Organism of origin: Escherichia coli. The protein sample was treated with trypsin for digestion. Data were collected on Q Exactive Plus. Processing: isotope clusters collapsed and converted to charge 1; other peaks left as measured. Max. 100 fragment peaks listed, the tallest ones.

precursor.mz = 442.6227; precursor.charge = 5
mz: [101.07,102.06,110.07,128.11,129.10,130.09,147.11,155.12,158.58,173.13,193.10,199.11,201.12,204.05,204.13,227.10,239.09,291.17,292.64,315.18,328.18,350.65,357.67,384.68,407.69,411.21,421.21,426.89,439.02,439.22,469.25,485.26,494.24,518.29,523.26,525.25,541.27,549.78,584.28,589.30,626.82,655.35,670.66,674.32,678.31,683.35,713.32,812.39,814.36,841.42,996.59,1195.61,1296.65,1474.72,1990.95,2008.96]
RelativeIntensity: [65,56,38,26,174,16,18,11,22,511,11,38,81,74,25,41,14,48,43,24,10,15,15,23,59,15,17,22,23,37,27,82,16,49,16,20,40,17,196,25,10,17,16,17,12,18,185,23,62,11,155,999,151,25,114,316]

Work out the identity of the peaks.
102.06  imm E
110.07  imm H
129.10  y1-18
130.09  y1-17
147.11  y1
173.13  a2
199.11  int(TP)
201.12  b2
204.13  y2
227.10  int(PE)
291.17  y3
315.18  int(SRA)
328.18  y7(2+)
421.21  y9(2+)
439.02  parent-18(5+)
439.22  parent-18(5+)+i
485.26  y10(2+)
518.29  y6
541.27  y11-17(2+)
549.78  y11(2+)
589.30  y12-18(2+)
655.35  y7
841.42  y9
1195.61  y12
1296.65  y13
1990.95  y20-18
2008.96  y20

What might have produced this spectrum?
TVSRAPGDETPEKADHGGISGK (very strong, 99%)

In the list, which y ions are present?
y1, y2, y3, y6, y7, y9, y10, y11, y12, y13 and y20.

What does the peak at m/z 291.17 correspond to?
m/z 291.17 represents y3, namely the last 3 residues (SGK), charge 1+.